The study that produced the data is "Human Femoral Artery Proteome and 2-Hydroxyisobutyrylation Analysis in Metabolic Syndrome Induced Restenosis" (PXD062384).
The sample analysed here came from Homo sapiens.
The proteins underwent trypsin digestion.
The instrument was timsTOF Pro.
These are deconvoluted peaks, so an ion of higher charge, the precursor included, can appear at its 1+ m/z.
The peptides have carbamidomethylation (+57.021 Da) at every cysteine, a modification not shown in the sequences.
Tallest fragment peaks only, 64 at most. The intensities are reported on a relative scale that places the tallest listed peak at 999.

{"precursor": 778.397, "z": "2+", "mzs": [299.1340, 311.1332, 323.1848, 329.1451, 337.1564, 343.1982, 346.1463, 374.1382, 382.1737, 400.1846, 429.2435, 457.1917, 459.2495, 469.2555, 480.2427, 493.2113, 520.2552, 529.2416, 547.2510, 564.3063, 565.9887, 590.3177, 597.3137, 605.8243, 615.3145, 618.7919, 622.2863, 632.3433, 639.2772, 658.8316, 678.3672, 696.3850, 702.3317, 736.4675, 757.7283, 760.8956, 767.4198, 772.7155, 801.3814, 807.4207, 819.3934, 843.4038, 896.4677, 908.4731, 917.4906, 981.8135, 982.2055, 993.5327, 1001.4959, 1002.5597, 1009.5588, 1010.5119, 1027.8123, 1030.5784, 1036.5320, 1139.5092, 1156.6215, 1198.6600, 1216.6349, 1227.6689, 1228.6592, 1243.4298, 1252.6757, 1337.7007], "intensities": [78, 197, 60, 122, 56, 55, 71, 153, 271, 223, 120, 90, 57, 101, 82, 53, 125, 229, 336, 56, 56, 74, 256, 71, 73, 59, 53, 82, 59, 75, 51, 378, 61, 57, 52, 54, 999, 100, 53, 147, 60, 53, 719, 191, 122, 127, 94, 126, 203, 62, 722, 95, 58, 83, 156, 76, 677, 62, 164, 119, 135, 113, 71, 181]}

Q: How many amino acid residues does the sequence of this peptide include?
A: The peptide is 13 residues long.

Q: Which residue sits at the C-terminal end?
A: It is arginine (R).

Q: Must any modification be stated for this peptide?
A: No modification to report.

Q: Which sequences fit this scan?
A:
1) EAQAFLEAVQFFR - very high

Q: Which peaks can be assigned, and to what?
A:
311.1332	b3-H2O
329.1451	b3
382.1737	b4-H2O
400.1846	b4
469.2555	y3
529.2416	b5-H2O
547.2510	b5
597.3137	y4
605.8243	y10-NH3^2
678.3672	y11^2
696.3850	y5
767.4198	y6
843.4038	b8-NH3
896.4677	y7
1009.5588	y8
1156.6215	y9
1227.6689	y10
1337.7007	y11-H2O